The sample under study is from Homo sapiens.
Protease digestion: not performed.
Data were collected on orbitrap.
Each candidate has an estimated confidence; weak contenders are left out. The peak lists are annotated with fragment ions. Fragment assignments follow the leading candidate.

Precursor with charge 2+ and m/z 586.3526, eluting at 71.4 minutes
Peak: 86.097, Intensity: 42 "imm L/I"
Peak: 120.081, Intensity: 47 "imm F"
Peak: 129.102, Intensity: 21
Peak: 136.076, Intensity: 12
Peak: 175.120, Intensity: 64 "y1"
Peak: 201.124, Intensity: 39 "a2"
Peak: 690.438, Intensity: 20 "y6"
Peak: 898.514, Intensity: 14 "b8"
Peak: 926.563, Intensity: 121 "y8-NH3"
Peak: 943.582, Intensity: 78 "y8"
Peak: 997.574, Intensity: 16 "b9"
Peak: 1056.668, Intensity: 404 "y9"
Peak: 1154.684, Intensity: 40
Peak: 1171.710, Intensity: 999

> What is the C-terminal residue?
R, that is, arginine.

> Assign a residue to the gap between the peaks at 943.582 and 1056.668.
Here the gap is 113.086, a match for leucine or isoleucine (L/I) with its residue mass of 113.084.

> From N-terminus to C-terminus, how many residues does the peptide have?
10 residues long.

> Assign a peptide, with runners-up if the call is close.
1) DIPRGIFVVR | very high, 99%